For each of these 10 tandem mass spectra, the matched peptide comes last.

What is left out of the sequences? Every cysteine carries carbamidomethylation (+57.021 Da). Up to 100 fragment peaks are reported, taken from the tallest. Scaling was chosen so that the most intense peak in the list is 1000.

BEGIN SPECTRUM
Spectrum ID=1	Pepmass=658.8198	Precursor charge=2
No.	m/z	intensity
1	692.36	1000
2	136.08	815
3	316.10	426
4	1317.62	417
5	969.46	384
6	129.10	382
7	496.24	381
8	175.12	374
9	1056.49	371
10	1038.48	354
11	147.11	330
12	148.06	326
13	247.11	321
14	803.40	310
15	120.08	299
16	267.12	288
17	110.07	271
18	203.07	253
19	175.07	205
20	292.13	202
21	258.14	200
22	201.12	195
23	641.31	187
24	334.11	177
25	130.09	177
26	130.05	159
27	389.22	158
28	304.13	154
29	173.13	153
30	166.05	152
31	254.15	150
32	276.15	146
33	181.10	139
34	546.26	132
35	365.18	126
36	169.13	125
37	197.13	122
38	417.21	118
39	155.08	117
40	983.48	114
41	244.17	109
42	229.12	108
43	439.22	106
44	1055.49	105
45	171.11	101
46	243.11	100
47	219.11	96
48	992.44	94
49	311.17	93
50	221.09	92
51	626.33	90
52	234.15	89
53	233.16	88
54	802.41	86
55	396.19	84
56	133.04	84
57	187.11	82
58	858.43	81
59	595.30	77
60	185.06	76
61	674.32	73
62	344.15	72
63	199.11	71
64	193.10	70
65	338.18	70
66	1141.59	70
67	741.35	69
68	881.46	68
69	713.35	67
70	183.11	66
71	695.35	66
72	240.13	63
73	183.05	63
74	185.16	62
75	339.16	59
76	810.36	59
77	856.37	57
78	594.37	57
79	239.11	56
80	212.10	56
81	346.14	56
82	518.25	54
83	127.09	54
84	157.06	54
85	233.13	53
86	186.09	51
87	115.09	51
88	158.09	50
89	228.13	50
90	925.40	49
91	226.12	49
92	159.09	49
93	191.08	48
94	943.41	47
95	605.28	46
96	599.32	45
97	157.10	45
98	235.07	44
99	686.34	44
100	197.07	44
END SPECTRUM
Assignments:
y1: 148.06
b2: 229.12
b3: 344.15
b5: 599.32
b6: 686.34
b9: 969.46
b10: 1056.49
y1-H2O: 130.05
b10-H2O: 1038.48
a2: 201.12
Peptide: IDDVRSPADSIE (good, 90%)
From protein: T-complex protein 1 subunit epsilon (LOC118279920, A0A9R0F2X2)

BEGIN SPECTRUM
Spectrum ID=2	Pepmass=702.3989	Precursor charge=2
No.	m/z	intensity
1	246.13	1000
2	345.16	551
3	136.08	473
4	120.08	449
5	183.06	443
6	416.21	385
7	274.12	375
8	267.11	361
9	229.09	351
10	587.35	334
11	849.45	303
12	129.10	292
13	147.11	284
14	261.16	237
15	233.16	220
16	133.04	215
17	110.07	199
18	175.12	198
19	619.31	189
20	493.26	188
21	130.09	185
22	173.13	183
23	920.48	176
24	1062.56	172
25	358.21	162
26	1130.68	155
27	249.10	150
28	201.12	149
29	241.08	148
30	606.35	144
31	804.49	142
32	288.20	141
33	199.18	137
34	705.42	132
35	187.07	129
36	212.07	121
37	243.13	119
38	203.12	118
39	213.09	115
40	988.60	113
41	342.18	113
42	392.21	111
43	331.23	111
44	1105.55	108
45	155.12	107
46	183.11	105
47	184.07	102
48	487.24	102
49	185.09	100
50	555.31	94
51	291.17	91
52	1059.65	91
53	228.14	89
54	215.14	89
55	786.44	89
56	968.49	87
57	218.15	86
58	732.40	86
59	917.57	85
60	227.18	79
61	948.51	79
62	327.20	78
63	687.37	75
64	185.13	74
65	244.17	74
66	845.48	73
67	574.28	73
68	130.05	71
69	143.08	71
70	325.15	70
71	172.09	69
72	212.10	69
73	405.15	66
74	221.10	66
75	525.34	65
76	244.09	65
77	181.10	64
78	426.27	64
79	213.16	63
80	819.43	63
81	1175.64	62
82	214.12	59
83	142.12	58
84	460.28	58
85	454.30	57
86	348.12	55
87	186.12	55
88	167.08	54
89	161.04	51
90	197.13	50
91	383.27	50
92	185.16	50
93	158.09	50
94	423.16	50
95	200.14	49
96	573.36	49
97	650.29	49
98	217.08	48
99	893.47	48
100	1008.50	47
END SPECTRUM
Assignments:
y1: 147.11
y3: 291.17
y4: 392.21
y5: 493.26
y6: 606.35
y7: 705.42
y8: 804.49
y9: 917.57
y10: 988.60
y11: 1059.65
y12: 1130.68
b2: 274.12
b3: 345.16
y1-H2O: 129.10
y1-NH3: 130.09
y2-H2O: 186.12
a1: 133.04
a2: 246.13
AAA internal: 214.12
LAAA internal: 327.20
AIVV internal: 383.27
Peptide: CLAAAIVVITTSGK (firm, 99%)

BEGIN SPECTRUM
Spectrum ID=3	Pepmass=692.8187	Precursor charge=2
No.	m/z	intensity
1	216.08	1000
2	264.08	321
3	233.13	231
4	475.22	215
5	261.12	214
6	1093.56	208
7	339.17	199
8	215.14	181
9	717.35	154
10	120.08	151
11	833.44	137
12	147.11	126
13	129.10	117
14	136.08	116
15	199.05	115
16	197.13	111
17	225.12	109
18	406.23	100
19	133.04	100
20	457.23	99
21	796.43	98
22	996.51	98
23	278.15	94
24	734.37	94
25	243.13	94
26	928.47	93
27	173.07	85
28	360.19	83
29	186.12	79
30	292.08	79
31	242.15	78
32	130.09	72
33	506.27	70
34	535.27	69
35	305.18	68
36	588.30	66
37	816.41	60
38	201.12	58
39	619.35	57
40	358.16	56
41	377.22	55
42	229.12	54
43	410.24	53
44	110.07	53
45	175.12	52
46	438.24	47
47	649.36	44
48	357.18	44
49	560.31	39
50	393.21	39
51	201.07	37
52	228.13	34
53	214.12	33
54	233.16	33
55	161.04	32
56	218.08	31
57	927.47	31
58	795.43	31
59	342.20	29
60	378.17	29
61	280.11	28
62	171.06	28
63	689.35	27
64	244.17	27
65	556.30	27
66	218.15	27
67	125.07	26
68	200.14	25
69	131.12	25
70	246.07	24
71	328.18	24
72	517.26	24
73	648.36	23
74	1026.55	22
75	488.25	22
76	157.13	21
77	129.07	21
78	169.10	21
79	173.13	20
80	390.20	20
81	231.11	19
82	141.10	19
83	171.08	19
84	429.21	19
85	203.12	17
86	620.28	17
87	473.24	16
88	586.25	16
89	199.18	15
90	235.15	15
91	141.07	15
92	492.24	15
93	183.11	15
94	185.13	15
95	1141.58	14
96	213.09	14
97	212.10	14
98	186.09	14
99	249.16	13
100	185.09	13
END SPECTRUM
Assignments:
y1: 147.11
y2: 278.15
y3: 377.22
y4: 506.27
y5: 619.35
y6: 734.37
y7: 833.44
y8: 996.51
y9: 1093.56
b2: 292.08
y1-H2O: 129.10
y1-NH3: 130.09
y2-NH3: 261.12
y3-NH3: 360.19
y6-NH3: 717.35
y7-NH3: 816.41
a1: 133.04
a2: 264.08
VDI internal: 328.18
IEV internal: 342.20
DIE internal: 358.16
YVD internal: 378.17
VDIE internal: 457.23
IEVM internal: 473.24
PYVD internal: 475.22
PYVDI internal: 588.30
Imm-Y: 136.08
Peptide: CMPYVDIEVMK (firm, 99%)

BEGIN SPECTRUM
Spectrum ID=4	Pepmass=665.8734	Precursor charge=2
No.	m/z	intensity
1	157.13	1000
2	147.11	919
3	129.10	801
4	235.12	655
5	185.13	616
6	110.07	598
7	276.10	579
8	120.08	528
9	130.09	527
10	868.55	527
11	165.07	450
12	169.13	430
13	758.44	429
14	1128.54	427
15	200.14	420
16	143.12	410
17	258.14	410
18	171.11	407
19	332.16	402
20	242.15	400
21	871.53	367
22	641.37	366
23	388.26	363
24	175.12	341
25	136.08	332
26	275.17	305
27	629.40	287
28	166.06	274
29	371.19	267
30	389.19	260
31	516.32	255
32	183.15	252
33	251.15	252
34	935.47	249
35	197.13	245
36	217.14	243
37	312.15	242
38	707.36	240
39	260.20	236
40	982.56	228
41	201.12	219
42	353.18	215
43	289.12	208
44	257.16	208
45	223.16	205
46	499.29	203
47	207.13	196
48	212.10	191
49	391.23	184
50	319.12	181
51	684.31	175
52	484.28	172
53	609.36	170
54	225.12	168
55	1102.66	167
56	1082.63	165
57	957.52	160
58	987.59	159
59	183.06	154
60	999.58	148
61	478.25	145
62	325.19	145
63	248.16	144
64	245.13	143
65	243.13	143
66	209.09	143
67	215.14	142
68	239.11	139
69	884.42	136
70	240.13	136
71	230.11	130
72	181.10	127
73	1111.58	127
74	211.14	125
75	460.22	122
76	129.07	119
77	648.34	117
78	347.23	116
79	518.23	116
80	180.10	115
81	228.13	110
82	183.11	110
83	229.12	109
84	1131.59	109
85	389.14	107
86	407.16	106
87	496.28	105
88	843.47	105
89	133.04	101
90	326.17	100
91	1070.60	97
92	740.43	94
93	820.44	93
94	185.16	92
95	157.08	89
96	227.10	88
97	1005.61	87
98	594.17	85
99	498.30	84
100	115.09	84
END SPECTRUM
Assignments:
y1: 147.11
y2: 275.17
y3: 388.26
y4: 516.32
y5: 629.40
y6: 758.44
y7: 871.53
y8: 999.58
b2: 185.13
b3: 332.16
b4: 460.22
y1-H2O: 129.10
y1-NH3: 130.09
y2-H2O: 257.16
y2-NH3: 258.14
y4-H2O: 498.30
y4-NH3: 499.29
y6-H2O: 740.43
y8-NH3: 982.56
a2: 157.13
QLE-H2O internal: 353.18
QLE internal: 371.19
IM[+15.9949]Q internal: 389.19
QLEI internal: 484.28
M[+15.9949]QLE internal: 518.23
Peptide: AIM[+15.9949]QLEIQLQK (firm, 99%)

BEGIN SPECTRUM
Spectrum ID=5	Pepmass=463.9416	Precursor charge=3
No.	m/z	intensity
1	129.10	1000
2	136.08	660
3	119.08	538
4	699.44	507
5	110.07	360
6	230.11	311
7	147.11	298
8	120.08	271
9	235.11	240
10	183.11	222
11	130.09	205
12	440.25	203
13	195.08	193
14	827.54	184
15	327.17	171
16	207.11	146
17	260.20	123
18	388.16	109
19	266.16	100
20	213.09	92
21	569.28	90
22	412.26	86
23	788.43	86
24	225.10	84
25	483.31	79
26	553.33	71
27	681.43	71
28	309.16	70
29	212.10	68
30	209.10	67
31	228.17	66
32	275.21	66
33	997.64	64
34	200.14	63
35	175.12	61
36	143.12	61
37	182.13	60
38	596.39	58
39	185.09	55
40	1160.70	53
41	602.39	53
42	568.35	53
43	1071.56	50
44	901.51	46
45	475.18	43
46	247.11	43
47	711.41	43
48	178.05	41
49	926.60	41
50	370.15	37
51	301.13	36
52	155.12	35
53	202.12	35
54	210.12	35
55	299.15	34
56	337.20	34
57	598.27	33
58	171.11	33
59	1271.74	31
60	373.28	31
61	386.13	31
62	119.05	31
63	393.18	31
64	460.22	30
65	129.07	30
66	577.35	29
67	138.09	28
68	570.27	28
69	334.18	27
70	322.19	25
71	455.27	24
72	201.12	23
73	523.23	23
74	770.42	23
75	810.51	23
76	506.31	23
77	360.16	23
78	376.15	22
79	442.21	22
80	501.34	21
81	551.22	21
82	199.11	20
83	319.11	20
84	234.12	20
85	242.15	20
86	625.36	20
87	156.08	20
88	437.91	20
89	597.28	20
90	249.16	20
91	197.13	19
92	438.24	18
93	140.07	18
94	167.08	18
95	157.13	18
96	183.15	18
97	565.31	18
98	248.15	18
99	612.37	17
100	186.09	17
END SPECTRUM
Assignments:
y1: 147.11
y2: 260.20
y3: 373.28
y4: 501.34
y5: 602.39
y6: 699.44
y7: 827.54
y8: 926.60
y9: 997.64
y10: 1160.70
b2: 230.11
b3: 393.18
b7: 788.43
y1-H2O: 129.10
y1-NH3: 130.09
y6-H2O: 681.43
y7-NH3: 810.51
y11-NH3: 1271.74
b2-H2O: 212.10
b2-NH3: 213.09
b3-NH3: 376.15
b7-H2O: 770.42
a2: 202.12
PTQ-H2O internal: 309.16
PTQ internal: 327.17
YAV internal: 334.18
PTQI internal: 440.25
KPTQ internal: 455.27
PTQII internal: 553.33
Imm-Y: 136.08
Peptide: TQYAVKPTQIIK (firm, 99%)

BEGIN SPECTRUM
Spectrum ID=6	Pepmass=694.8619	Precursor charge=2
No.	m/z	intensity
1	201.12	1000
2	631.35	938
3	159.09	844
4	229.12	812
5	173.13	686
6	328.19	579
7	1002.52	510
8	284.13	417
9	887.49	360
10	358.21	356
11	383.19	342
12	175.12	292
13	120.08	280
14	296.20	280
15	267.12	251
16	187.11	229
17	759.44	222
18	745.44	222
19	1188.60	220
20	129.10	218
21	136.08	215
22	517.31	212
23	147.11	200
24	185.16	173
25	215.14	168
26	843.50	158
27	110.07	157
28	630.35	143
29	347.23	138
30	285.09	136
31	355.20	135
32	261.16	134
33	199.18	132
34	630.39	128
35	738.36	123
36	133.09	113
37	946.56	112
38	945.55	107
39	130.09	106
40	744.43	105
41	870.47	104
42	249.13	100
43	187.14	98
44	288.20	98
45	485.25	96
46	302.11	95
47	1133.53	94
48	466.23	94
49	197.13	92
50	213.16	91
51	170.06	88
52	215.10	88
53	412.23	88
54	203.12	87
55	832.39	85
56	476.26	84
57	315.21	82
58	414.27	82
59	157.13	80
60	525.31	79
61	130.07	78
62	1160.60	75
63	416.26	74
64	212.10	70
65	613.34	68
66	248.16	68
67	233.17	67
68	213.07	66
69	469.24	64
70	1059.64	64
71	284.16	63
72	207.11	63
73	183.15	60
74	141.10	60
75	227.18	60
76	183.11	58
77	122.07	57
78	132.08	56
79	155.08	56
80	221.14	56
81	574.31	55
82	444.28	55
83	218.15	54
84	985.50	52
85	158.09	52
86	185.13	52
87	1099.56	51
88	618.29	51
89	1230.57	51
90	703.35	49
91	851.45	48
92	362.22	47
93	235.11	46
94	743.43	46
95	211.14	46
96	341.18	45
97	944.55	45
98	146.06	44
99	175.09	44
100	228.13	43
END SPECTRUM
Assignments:
y1: 175.12
y2: 288.20
y3: 416.26
y4: 517.31
y6: 759.44
y7: 887.49
y8: 1002.52
y9: 1188.60
b2: 201.12
y1-NH3: 158.09
y7-NH3: 870.47
y8-NH3: 985.50
b2-H2O: 183.11
a2: 173.13
Imm-W: 159.09
Peptide: SLWDQELTQLR (firm, 99%)

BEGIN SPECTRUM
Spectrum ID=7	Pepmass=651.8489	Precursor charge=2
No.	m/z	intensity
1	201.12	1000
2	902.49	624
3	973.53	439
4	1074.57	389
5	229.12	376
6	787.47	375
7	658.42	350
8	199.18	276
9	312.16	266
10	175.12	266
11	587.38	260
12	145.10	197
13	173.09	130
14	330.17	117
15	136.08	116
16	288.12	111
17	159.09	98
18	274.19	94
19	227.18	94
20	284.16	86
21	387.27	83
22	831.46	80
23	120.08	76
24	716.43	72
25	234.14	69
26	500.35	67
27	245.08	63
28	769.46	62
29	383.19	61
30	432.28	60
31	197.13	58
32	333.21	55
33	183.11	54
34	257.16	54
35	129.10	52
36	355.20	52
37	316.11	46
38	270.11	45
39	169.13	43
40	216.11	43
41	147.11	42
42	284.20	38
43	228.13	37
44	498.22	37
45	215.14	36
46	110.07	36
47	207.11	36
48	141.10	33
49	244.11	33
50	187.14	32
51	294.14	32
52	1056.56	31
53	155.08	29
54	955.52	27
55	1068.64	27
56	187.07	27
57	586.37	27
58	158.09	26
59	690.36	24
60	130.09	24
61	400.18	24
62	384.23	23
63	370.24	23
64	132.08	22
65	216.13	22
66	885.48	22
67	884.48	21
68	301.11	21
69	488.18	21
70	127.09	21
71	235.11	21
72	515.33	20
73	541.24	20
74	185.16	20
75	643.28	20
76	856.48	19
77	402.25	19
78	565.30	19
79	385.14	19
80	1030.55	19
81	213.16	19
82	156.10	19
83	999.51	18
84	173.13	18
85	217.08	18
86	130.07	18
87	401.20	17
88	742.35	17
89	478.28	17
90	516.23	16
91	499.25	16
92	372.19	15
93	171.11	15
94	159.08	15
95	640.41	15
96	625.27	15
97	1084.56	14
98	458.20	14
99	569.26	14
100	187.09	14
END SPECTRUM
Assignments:
y1: 175.12
y2: 274.19
y3: 387.27
y4: 500.35
y5: 587.38
y6: 658.42
y7: 787.47
y8: 902.49
y9: 973.53
y10: 1074.57
b2: 229.12
b3: 330.17
b4: 401.20
b5: 516.23
y1-NH3: 158.09
y2-NH3: 257.16
y3-NH3: 370.24
y6-H2O: 640.41
y7-H2O: 769.46
y8-H2O: 884.48
y9-H2O: 955.52
y10-H2O: 1056.56
b3-H2O: 312.16
b4-H2O: 383.19
b5-H2O: 498.22
a2: 201.12
TA-CO internal: 145.10
TA-H2O internal: 155.08
AS internal: 159.08
TA internal: 173.09
IV-CO internal: 185.16
AD internal: 187.07
LT-CO internal: 187.14
LT-H2O internal: 197.13
LI-CO internal: 199.18
IV internal: 213.16
LT internal: 215.14
DE-CO internal: 217.08
LI internal: 227.18
DE internal: 245.08
TAD-H2O internal: 270.11
TAD internal: 288.12
ADE internal: 316.11
Peptide: DLTADEASLIVR (firm, 99%)

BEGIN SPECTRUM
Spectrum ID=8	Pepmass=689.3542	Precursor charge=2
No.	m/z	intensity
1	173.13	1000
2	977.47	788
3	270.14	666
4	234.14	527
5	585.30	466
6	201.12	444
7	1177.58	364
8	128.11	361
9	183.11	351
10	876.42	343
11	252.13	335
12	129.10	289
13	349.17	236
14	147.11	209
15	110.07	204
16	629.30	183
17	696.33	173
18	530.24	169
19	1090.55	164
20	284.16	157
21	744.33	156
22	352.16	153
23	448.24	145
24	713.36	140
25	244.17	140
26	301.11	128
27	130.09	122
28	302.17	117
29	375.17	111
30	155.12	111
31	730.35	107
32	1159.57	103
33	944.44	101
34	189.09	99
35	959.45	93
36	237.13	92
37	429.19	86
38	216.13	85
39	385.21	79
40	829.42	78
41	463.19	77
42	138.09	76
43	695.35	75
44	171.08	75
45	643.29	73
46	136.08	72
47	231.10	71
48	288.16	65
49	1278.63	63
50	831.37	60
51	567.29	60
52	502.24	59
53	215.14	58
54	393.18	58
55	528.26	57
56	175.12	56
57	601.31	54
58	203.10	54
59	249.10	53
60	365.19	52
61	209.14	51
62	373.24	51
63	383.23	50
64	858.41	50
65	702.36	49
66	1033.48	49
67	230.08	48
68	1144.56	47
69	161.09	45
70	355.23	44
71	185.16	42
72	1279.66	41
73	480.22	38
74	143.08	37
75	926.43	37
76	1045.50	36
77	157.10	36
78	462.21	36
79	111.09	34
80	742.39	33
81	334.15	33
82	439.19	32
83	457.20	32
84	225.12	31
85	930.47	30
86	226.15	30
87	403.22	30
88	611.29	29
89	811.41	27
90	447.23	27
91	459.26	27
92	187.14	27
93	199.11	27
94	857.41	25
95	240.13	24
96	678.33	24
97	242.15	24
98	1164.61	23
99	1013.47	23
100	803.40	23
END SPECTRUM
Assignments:
y1: 147.11
y2: 234.14
y3: 349.17
y4: 448.24
y5: 585.30
y6: 713.36
y7: 876.42
y8: 977.47
y9: 1090.55
y10: 1177.58
y11: 1278.63
b2: 201.12
b3: 288.16
b8: 930.47
b10: 1144.56
y1-H2O: 129.10
y1-NH3: 130.09
y2-H2O: 216.13
y5-H2O: 567.29
y6-H2O: 695.35
y6-NH3: 696.33
y7-H2O: 858.41
y8-H2O: 959.45
y10-H2O: 1159.57
b2-H2O: 183.11
b3-H2O: 270.14
b4-H2O: 383.23
a2: 173.13
TS-CO internal: 161.09
TS-H2O internal: 171.08
IT-CO internal: 187.14
TS internal: 189.09
HV-CO internal: 209.14
IT internal: 215.14
HV internal: 237.13
TSI-H2O internal: 284.16
TSI internal: 302.17
HVD internal: 352.16
QHV internal: 365.19
TYQ-H2O internal: 375.17
TYQ internal: 393.18
TSIT internal: 403.22
YQH internal: 429.19
HVDS internal: 439.19
QHVD internal: 480.22
YQHV internal: 528.26
TYQH internal: 530.24
Imm-H: 110.07
Imm-Y: 136.08
Peptide: VTSITYQHVDSK (firm, 99%)

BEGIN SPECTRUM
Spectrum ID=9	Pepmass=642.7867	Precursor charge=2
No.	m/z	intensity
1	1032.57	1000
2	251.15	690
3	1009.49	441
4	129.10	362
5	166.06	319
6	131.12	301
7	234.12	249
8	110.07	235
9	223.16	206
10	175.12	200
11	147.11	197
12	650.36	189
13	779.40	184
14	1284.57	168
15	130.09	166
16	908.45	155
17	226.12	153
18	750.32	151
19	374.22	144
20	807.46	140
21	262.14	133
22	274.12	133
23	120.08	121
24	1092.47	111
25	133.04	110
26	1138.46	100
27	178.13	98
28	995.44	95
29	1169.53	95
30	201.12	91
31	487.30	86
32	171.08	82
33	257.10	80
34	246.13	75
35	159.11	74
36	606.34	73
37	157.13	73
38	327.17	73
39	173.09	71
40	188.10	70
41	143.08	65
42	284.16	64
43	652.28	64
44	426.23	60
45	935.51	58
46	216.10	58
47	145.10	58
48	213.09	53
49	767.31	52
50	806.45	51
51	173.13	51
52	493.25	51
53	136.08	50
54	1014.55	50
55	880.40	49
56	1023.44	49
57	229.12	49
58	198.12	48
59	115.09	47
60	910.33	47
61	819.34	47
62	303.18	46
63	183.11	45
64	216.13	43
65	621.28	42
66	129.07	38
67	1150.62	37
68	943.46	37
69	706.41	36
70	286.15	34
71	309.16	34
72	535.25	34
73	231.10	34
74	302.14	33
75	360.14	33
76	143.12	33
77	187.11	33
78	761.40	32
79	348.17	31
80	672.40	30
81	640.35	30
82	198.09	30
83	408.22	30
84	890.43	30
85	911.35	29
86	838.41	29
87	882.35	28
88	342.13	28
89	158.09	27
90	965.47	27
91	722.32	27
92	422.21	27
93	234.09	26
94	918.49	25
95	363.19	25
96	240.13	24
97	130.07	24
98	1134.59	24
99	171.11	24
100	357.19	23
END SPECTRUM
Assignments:
y1: 147.11
y2: 262.14
y4: 535.25
b4: 621.28
b5: 750.32
b7: 1023.44
b8: 1138.46
y1-H2O: 129.10
y1-NH3: 130.09
y7-H2O: 995.44
b4-H2O 2+: 302.14
p: 1284.57
Imm-C(cam): 133.04
Imm-Y: 136.08
Peptide: DRYWECLDK (good, 90%)

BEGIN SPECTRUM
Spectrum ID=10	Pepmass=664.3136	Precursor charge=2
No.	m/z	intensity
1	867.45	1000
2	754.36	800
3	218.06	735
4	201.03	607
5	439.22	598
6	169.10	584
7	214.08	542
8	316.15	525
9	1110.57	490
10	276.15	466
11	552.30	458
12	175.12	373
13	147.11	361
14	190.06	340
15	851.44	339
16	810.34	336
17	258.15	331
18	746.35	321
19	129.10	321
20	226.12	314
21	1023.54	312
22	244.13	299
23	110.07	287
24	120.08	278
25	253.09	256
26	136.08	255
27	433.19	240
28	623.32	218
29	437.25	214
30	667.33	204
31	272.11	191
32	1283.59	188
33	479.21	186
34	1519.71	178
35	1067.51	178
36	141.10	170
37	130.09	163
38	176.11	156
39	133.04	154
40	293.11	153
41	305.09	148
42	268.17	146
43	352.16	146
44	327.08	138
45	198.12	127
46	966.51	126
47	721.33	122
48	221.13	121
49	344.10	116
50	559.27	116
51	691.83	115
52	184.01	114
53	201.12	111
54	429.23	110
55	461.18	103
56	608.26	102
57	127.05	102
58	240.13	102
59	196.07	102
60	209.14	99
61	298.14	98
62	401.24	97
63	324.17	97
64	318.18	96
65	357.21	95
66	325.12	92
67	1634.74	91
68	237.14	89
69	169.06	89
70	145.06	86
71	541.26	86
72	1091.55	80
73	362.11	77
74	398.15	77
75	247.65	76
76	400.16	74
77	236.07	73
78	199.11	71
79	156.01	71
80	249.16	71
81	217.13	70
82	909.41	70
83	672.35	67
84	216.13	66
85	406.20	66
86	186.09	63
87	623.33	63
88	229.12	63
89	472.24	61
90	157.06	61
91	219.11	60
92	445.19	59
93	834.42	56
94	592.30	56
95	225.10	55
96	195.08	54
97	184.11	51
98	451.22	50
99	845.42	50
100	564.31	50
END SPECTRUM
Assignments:
y1: 147.11
y2: 276.15
y3: 439.22
y4: 552.30
y5: 667.33
y6: 754.36
y7: 867.45
y8: 966.51
y9: 1023.54
y10: 1110.57
b2: 218.06
b3: 305.09
b4: 362.11
b5: 461.18
y1-H2O: 129.10
y1-NH3: 130.09
y2-H2O: 258.15
b4-H2O: 344.10
a2: 190.06
a5: 433.19
SGV-H2O internal: 226.12
SGV internal: 244.13
ISD-H2O internal: 298.14
ISD internal: 316.15
SGVI internal: 357.21
LYE internal: 406.20
ISDL internal: 429.23
SDLY internal: 479.21
Imm-C(cam): 133.04
Imm-Y: 136.08
Peptide: GCSGVISDLYEK (firm, 99%)

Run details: Species listed for the study: Spodoptera frugiperda and Trichoplusia ni. The sample was digested using trypsin. Peaks come from MaxQuant's processed lists, in which most multiply charged fragments are given as 1+.